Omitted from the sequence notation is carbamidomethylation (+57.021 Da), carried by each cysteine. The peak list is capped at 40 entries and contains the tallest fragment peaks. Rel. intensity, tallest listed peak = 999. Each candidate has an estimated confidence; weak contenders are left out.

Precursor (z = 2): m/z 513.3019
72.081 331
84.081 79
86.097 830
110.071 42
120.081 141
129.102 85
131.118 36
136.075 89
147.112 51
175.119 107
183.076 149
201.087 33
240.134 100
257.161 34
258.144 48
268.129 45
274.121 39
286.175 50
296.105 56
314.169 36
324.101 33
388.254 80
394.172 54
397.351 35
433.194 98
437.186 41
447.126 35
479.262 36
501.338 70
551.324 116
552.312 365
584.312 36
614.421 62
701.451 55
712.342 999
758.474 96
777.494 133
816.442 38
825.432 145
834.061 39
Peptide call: [Gln->pyro-Glu]-QGVGSLLLQK
Estimated confidence: very strong, 99%
Mods: cyclisation to pyroglutamate on the N-terminus
Explained intensity: 41%
Backbone bonds with an ion: 6 of 9
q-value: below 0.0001
Taxon: Schistosoma mansoni
Residues the ladder does not order: Q1-V3, L8-Q9
Labelled peaks:
72.081 331 imm(V)
84.081 79 imm(K-NH3)
86.097 830 imm(L/I)
110.071 42 ?
120.081 141 ?
129.102 85 y1-H2O
131.118 36 ?
136.075 89 ?
147.112 51 y1
175.119 107 ?
183.076 149 ?
201.087 33 ?
240.134 100 a3
257.161 34 y2-H2O
258.144 48 y2-NH3
268.129 45 b3
274.121 39 ?
286.175 50 ?
296.105 56 ?
314.169 36 ?
324.101 33 ?
388.254 80 y3
394.172 54 b5-H2O
397.351 35 ?
433.194 98 ?
437.186 41 ?
447.126 35 ?
479.262 36 ?
501.338 70 y4
551.324 116 ?
552.312 365 ?
584.312 36 ?
614.421 62 y5
701.451 55 y6
712.342 999 ?
758.474 96 y7
777.494 133 ?
816.442 38 ?
825.432 145 ?
834.061 39 ?

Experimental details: The sample comes from Schistosoma mansoni. Sample conditions: material: esophageal fragment of adult worm; time: adult, 45 days after mouse infection. Cleavage enzyme: trypsin. Instrument = Q Exactive HF.